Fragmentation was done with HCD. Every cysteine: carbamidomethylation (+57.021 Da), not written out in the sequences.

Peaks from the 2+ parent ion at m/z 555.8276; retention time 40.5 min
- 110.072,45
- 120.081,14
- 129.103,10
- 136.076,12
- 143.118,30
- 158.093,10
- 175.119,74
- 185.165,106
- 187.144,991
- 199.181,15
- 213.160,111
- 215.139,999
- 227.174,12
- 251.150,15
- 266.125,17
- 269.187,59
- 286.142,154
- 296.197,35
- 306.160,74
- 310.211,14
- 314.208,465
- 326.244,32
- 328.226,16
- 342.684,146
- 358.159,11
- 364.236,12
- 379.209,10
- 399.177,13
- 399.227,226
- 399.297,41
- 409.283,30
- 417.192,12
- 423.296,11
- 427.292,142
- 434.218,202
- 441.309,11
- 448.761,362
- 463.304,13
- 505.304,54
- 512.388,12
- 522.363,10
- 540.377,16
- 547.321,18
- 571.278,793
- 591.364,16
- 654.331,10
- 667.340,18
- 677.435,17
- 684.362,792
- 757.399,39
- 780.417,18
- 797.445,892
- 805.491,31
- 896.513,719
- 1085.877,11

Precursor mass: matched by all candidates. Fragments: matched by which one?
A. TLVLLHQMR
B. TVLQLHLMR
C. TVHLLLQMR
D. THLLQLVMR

A; TLVLLHQMR. Matched b and y fragment ions: 18 for A, 7 for B, 6 for C and 4 for D.

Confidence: high
Ion assignments:
ion	m/z
y1+ +R	175.119
y2+ +M	306.160
y3+ +Q	434.218
y4+ +H	571.278
y4++	286.142
y5+ +L	684.362
y5++	342.684
y6+ +L	797.445
y6++	399.227
y7+ +V	896.513
y7++	448.761
y8++ +L	505.304
b2+ +TL	215.139
b3+ +V	314.208
b4+ +L	427.292
b5+ +L	540.377
b6+ +H	677.435
b7+ +Q	805.491
y1-NH3+	158.093
y3-NH3+	417.192
y5-NH3+	667.340
y6-NH3+	780.417
b3-H2O+	296.197
b4-H2O+	409.283
b5-H2O+	522.363
a2+	187.144
a4+	399.297
LV-CO internal	185.165
LL-CO internal	199.181
LV internal	213.160
LL internal	227.174
LH internal	251.150
HQ internal	266.125
LVL internal	326.244
LLH internal	364.236
LHQ internal	379.209
VLLH internal	463.304
immonium H	110.072